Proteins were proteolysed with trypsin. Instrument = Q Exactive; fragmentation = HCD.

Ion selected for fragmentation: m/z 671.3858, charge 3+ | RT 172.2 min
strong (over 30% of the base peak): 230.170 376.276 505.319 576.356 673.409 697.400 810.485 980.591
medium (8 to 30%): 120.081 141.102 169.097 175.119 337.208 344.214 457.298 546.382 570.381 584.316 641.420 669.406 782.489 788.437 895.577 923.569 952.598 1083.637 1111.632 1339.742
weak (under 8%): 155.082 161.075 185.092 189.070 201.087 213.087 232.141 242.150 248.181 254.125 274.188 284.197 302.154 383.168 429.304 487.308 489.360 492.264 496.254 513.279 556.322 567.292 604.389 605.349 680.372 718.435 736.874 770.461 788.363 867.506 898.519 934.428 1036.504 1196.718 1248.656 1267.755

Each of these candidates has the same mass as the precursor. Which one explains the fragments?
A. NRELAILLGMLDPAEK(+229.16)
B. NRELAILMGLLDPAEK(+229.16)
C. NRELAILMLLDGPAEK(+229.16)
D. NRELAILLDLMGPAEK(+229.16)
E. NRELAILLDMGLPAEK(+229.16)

A

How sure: high
Fragment matches: 673.409 -> y4 | 376.276 -> y1 | 576.356 -> y3 | 697.400 -> b6 | 505.319 -> y2 | 810.485 -> b7 | 980.591 -> b9 | 230.170 -> cleaved tag | 337.208 -> y4^2 | 584.316 -> b5 | 669.406 -> a6 | 1083.637 -> a10 | 788.437 -> y5 | 1111.632 -> b10 | 782.489 -> a7 | 1339.742 -> b12 | 895.577 -> a8 | 923.569 -> b8 | 141.102 -> internal PA-CO | 952.598 -> a9 | 169.097 -> internal PA | 189.070 -> internal GM | 213.087 -> internal DP | 487.308 -> y2-H2O | 201.087 -> internal AE | 556.322 -> b10^2 | 567.292 -> b5-NH3 | 161.075 -> internal GM-CO | 185.092 -> internal DP-CO | 254.125 -> b2-NH3 | 383.168 -> b3-NH3 | 284.197 -> internal LLG | 513.279 -> b4 | 680.372 -> b6-NH3 | 496.254 -> b4-NH3 | 302.154 -> internal LGM